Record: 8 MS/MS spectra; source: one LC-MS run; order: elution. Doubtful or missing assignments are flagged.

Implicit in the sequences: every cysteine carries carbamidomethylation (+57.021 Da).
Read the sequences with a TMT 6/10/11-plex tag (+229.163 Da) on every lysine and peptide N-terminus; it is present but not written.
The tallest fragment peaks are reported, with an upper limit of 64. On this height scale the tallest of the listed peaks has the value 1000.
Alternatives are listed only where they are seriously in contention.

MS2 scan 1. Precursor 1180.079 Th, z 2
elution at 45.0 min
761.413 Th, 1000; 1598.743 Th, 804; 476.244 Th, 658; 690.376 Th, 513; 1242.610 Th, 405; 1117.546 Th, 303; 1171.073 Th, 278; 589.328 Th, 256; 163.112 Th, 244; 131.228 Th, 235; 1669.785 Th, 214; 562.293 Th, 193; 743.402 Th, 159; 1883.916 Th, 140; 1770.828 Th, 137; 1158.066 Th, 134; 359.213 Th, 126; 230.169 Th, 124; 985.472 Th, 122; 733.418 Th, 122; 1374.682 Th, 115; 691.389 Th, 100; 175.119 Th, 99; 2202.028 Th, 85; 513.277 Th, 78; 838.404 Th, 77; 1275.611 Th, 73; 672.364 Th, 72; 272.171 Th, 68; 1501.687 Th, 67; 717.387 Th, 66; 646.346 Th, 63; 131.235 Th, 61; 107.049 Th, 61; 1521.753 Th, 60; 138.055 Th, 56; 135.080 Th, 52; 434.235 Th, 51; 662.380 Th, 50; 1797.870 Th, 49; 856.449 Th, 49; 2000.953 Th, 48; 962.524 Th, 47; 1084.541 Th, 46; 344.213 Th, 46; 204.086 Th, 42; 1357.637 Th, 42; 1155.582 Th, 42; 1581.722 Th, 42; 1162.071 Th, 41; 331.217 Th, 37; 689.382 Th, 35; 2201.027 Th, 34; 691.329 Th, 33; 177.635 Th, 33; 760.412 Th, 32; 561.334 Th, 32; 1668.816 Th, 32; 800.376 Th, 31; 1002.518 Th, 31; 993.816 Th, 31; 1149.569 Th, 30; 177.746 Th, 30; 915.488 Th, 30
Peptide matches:
1) EN[Deamidated]LTAPGSDSAVFFEQGTTR via the M+2 peak - more likely than not, 70%
2) ENLTAPGSDSAVFFEQGTTR via the M+3 peak - less likely, 20%
The extra dalton could be deamidation or an isotope peak.
Protein's organism: Homo sapiens
Precursor neutral mass: 2358.143 Da (M+2 peak)
Peak labels (top candidate): {"y1": 175.119, "cleaved tag": 230.169, "a1": 331.217, "b1": 359.213, "y4": 434.235, "y5": 562.293, "y6": 691.329, "y7": 838.404, "y8": 985.472, "y9": 1084.541, "y10": 1155.582, "y11": 1242.610, "y12": 1357.637, "y14": 1501.687, "y15-NH3": 1581.722, "y15": 1598.743, "y16": 1669.785, "y17": 1770.828, "y18": 1883.916}

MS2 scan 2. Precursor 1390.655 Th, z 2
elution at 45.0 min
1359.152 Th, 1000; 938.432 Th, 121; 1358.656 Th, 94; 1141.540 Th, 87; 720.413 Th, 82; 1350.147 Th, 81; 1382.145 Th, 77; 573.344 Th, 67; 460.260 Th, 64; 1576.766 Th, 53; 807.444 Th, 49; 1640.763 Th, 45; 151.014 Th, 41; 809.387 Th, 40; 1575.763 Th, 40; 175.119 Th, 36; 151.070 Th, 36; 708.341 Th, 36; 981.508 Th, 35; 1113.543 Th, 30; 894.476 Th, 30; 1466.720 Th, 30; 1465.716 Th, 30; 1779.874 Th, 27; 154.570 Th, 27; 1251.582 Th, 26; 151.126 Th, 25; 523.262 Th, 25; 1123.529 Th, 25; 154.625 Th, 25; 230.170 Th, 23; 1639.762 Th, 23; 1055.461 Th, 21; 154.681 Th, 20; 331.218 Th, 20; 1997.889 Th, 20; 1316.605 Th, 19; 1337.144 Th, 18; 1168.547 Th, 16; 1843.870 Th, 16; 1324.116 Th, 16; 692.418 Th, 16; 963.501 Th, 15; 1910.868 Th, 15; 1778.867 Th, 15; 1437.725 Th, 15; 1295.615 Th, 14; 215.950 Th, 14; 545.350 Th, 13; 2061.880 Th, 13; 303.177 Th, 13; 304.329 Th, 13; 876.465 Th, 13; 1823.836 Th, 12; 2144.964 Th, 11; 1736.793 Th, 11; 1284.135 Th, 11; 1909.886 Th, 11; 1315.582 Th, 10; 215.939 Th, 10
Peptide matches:
1) TELFSSSCPGGIM[Oxidation]LN[Deamidated]ETGQGYQR via the M+2 peak - more likely than not, 65%
2) TELFSSSCPGGIM[Oxidation]LNETGQGYQR via the M+3 peak - less likely, 25%
The extra dalton could be deamidation or an isotope peak.
Protein's organism: Homo sapiens
Precursor neutral mass: 2779.295 Da (M+2 peak)
Peak labels (top candidate): {"y1": 175.119, "cleaved tag": 230.170, "y2": 303.177, "b1": 331.218, "b2": 460.260, "y4": 523.262, "a3": 545.350, "b3": 573.344, "a4": 692.418, "y6": 708.341, "b4": 720.413, "b5": 807.444, "y7": 809.387, "b6-H2O": 876.465, "b6": 894.476, "y8": 938.432, "b7-H2O": 963.501, "b7": 981.508, "a8": 1113.543, "b8-H2O": 1123.529, "b8": 1141.540, "b10": 1295.615, "a12": 1437.725, "b12": 1465.716, "b12 13C": 1466.720, "b15-NH3": 1823.836}

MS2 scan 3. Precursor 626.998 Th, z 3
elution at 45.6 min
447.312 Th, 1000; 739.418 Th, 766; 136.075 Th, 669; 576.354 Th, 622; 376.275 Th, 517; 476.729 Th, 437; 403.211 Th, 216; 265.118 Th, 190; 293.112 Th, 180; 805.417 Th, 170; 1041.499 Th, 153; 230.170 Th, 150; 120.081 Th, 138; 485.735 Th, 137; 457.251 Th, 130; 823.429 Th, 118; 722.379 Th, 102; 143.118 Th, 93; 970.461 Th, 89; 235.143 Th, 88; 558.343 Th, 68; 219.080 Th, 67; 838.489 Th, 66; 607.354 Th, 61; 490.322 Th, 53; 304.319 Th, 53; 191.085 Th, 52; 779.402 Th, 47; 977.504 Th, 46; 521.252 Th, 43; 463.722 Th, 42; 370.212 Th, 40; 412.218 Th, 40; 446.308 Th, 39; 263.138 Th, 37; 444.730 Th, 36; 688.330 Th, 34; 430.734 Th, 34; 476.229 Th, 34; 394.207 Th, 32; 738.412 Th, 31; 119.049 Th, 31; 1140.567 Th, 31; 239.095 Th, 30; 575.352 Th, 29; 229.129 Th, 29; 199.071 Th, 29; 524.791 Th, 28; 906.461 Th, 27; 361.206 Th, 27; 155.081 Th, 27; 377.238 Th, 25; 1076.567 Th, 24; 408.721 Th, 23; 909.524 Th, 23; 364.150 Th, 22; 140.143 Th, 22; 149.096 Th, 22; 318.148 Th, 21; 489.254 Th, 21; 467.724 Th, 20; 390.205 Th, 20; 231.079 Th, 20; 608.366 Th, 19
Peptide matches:
1) FLN[Deamidated]DTM[Oxidation]AVYEAK via the M+2 peak - about even, 60%
2) FLNDTM[Oxidation]AVYEAK via the M+3 peak - less likely, 30%
The extra dalton could be deamidation or an isotope peak.
Protein's organism: Homo sapiens
Precursor neutral mass: 1877.972 Da (M+2 peak)
Peak labels (top candidate): {"immonium F": 120.081, "immonium Y": 136.075, "internal M[Oxidation]A-CO": 191.085, "internal M[Oxidation]A": 219.080, "cleaved tag": 230.170, "internal VY-CO": 235.143, "internal VY": 263.138, "internal YE-CO": 265.118, "internal YE": 293.112, "internal M[Oxidation]AV": 318.148, "y4-H2O++": 361.206, "internal YEA": 364.150, "y4++": 370.212, "y1": 376.275, "b1": 377.238, "y2": 447.312, "b2": 490.322, "y3-H2O": 558.343, "y3": 576.354, "y4": 739.418, "y5": 838.489, "y6": 909.524}

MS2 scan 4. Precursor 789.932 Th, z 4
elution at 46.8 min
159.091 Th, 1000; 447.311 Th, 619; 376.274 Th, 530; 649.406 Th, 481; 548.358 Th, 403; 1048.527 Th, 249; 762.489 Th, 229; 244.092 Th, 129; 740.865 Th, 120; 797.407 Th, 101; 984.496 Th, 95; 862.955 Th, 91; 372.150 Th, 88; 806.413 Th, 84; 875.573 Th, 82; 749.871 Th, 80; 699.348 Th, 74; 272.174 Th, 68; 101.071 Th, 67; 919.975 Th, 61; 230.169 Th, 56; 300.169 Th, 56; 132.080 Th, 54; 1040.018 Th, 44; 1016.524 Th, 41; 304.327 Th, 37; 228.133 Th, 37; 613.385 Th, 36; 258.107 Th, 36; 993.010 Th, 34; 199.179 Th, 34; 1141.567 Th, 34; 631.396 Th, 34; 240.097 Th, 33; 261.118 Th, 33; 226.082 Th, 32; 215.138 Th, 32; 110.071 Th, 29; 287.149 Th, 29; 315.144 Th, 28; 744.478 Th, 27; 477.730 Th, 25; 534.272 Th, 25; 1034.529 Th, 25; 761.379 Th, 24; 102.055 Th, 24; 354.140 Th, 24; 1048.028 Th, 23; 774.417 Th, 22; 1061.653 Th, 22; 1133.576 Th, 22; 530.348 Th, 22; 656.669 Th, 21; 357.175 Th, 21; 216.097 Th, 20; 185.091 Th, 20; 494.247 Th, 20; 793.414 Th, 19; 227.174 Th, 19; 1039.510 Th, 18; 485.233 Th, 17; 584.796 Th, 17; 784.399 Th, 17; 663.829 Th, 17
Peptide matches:
1) M[Oxidation]VSHHNLTTGATLINEQWLLTTAK via the M+3 peak - about even, 40%
2) M[Oxidation]VSHHN[Deamidated]LTTGATLINEQWLLTTAK via the M+2 peak - less likely, 20%
3) M[Oxidation]VSHHNLTTGATLIN[Deamidated]EQWLLTTAK via the M+2 peak - less likely, 20%
4) something unlisted - less likely, 20%
The extra dalton could be deamidation or an isotope peak.
Precursor neutral mass: 3155.699 Da (M+3 peak)
Peak labels (top candidate): {"immonium Q": 101.071, "immonium E": 102.055, "immonium H": 110.071, "immonium W": 159.091, "internal LI-CO": 199.179, "internal LT": 215.138, "internal NE-CO": 216.097, "internal NE-H2O": 226.082, "internal LI": 227.174, "internal NL": 228.133, "cleaved tag": 230.169, "internal EQ-H2O": 240.097, "internal NE": 244.092, "internal EQ": 258.107, "internal WL-CO": 272.174, "internal QW-CO": 287.149, "internal WL": 300.169, "internal QW": 315.144, "internal NEQ-H2O": 354.140, "internal INE": 357.175, "internal NEQ": 372.150, "y1": 376.274, "y2": 447.311, "internal INEQ": 485.233, "y3-H2O": 530.348, "y3": 548.358, "y4-H2O": 631.396, "y4": 649.406, "y5-H2O": 744.478, "y5": 762.489, "y6": 875.573, "y7": 1061.653}

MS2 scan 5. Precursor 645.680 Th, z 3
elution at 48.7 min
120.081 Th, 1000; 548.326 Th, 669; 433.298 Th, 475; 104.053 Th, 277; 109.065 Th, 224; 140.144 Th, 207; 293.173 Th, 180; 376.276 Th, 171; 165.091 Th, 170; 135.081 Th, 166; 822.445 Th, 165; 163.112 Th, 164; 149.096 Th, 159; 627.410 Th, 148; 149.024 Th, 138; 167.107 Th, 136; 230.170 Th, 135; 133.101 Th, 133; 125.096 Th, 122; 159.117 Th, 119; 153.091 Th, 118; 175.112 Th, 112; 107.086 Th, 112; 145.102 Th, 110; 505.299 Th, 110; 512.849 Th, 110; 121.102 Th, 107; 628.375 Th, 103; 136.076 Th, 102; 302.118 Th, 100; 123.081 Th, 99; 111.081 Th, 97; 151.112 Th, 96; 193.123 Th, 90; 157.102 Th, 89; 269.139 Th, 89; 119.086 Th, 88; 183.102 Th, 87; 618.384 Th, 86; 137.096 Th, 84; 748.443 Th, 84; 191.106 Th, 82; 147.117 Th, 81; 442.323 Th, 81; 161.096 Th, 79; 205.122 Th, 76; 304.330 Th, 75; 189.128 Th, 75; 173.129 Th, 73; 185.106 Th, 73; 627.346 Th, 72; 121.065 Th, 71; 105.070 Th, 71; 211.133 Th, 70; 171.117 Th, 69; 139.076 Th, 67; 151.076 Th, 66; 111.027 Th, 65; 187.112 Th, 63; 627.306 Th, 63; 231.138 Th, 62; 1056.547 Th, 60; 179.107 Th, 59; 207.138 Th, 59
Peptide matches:
1) GAFISN[Deamidated]FSMTVDGK via the M+2 peak - about even, 40%
2) GAFISNFSMTVDGK via the M+3 peak - less likely, 35%
3) something unlisted - less likely, 25%
The extra dalton could be deamidation or an isotope peak.
Precursor neutral mass: 1934.018 Da (M+2 peak)
Peak labels (top candidate): {"immonium M": 104.053, "immonium F": 120.081, "cleaved tag": 230.170, "y1": 376.276, "y2": 433.298, "b3": 505.299, "y3": 548.326, "b4": 618.384, "y5": 748.443}

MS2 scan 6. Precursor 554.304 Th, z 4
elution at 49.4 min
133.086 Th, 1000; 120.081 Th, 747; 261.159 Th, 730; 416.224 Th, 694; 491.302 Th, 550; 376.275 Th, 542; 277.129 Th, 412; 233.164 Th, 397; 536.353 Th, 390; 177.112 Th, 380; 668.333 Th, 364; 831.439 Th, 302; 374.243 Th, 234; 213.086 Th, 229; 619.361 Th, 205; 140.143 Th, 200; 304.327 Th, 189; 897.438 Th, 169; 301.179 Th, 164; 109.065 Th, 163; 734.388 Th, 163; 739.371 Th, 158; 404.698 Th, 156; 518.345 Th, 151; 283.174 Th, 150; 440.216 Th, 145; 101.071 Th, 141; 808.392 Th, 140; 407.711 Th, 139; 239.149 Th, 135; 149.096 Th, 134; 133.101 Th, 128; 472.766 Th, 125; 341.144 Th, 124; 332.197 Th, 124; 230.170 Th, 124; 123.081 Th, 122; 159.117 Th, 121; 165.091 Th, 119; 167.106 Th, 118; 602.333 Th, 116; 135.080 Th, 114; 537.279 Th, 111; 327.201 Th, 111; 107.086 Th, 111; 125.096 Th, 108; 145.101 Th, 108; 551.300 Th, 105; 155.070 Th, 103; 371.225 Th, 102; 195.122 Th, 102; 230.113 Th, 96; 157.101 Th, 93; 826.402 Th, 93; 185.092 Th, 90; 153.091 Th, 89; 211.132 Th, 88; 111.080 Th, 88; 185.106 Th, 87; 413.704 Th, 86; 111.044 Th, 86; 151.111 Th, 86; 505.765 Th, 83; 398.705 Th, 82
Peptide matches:
1) YTGN[Deamidated]ASALFILPDQDK via the M+2 peak - about even, 55%
2) YTGNASALFILPDQDK via the M+3 peak - less likely, 35%
The extra dalton could be deamidation or an isotope peak.
Protein's organism: Homo sapiens
Precursor neutral mass: 2213.187 Da (M+2 peak)
Peak labels (top candidate): {"immonium Q": 101.071, "immonium F": 120.081, "internal ASA": 230.113, "cleaved tag": 230.170, "y3-H2O++": 301.179, "internal ALF": 332.197, "internal PDQ": 341.144, "internal LFI": 374.243, "y1": 376.275, "y5-NH3++": 407.711, "y5++": 416.224, "y6++": 472.766, "y2": 491.302, "b3": 551.300, "y3-NH3": 602.333, "y3": 619.361, "y4": 734.388, "y5": 831.439}

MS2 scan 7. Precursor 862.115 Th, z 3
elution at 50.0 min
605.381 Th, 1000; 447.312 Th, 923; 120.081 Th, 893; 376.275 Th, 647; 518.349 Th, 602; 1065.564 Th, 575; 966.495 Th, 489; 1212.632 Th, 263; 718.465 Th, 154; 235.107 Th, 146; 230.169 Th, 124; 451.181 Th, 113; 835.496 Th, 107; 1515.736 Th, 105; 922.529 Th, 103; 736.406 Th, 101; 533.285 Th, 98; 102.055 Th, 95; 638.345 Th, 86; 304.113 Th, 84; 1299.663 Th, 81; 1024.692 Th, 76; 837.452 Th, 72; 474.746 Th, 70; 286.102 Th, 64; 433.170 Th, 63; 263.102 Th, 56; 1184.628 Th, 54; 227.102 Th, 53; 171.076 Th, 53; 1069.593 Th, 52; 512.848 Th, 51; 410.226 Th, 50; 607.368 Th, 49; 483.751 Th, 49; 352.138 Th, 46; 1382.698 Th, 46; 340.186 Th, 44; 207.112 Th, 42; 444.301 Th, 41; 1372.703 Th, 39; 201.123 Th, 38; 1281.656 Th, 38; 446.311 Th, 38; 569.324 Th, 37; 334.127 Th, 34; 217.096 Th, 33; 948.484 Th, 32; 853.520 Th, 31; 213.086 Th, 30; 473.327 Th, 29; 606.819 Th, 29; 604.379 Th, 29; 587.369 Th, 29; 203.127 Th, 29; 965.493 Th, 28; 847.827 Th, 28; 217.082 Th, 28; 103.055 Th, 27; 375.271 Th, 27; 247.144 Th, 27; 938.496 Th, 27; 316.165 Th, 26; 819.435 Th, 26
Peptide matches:
1) TLYETEVFSTDFSNISAAK via the M+3 peak - about even, 50%
2) TLYETEVFSTDFSN[Deamidated]ISAAK via the M+2 peak - about even, 50%
The extra dalton could be deamidation or an isotope peak.
Protein's organism: Homo sapiens
Precursor neutral mass: 2583.323 Da (M+3 peak)
Peak labels (top candidate): {"immonium E": 102.055, "immonium F": 120.081, "internal IS": 201.123, "internal FS-CO": 207.112, "internal TD": 217.082, "internal FS-H2O": 217.096, "cleaved tag": 230.169, "internal FS": 235.107, "internal VF": 247.144, "internal DF": 263.102, "internal STD-H2O": 286.102, "internal STD": 304.113, "y1": 376.275, "b2": 444.301, "y2": 447.312, "internal FSTD": 451.181, "y3": 518.349, "y4-H2O": 587.369, "y4": 605.381, "b3": 607.368, "y5": 718.465, "b4": 736.406, "b5": 837.452, "a6": 938.496, "b6-H2O": 948.484, "b6": 966.495, "b7": 1065.564, "b8": 1212.632, "b9-H2O": 1281.656, "b9": 1299.663, "b10-H2O": 1382.698, "b11": 1515.736}

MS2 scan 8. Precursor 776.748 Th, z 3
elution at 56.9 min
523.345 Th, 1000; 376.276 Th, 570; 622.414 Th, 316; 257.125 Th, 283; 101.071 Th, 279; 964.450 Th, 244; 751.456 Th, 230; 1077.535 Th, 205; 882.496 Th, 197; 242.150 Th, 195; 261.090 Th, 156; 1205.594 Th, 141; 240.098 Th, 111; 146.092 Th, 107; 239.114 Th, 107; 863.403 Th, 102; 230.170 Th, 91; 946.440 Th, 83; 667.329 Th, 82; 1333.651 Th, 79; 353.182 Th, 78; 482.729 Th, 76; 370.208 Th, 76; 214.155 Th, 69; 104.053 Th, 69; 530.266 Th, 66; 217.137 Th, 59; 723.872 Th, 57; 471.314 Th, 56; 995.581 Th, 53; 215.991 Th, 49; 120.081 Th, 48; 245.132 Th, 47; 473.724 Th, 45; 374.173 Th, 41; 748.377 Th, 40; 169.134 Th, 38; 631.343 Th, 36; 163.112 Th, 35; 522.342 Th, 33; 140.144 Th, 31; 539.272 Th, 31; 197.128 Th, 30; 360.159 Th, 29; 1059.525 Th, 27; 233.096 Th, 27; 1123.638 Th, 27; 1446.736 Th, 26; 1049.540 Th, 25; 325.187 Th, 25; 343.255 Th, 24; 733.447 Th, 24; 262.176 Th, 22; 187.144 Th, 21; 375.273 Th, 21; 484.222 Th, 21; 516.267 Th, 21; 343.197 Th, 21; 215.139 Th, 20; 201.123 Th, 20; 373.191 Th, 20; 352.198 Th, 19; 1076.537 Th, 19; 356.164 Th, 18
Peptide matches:
1) LGACNDTLQQLMEVFK via the M+3 peak - more likely than not, 70%
2) LGACN[Deamidated]DTLQQLMEVFK via the M+2 peak - less likely, 15%
3) LGACNDTLQ[Deamidated]QLMEVFK via the M+2 peak - less likely, 10%
The extra dalton could be deamidation or an isotope peak.
Protein's organism: Homo sapiens
Precursor neutral mass: 2327.222 Da (M+3 peak)
Peak labels (top candidate): {"immonium Q": 101.071, "immonium M": 104.053, "immonium F": 120.081, "internal TL-CO": 187.144, "internal TL-H2O": 197.128, "internal LQ-CO": 214.155, "internal TL": 215.139, "internal LM-CO": 217.137, "cleaved tag": 230.170, "internal ME-CO": 233.096, "internal LQ": 242.150, "internal LM": 245.132, "internal QQ": 257.125, "internal ME": 261.090, "y2++": 262.176, "internal TLQ-H2O": 325.187, "internal TLQ": 343.197, "b1": 343.255, "internal LME-H2O": 356.164, "internal MEV": 360.159, "internal LQQ": 370.208, "internal QLM": 373.191, "internal LME": 374.173, "y1": 376.276, "b3": 471.314, "y2": 523.345, "y3": 622.414, "b4": 631.343, "y4-H2O": 733.447, "y4": 751.456, "y5": 882.496, "y6": 995.581, "y7": 1123.638}

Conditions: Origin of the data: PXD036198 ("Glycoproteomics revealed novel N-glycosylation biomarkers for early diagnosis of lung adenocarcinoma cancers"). Taxonomy: Homo sapiens. The study asked whether plasma protein N-glycosylation sites can serve as biomarkers for early diagnosis of lung adenocarcinoma. Plasma from stage I lung adenocarcinoma patients and healthy controls was TMT-labelled, enriched for N-glycopeptides and analysed by LC-MS/MS. Only a few fraction runs of one multiplexed set are deposited here. Plasma digested with trypsin, TMT 10plex labelled, high-pH fractionated, HILIC N-glycopeptide enrichment, PNGase F deglycosylation, C18 desalting; nanoLC-MS/MS on Q Exactive HF-X, data-dependent HCD top 20. Sample details: material: blood plasma; extract: HILIC-enriched N-glycopeptides, deglycosylated with PNGase F; mixed groups: stage I lung adenocarcinoma and healthy controls. Proteolytic enzyme: trypsin. Fragmentation method: HCD.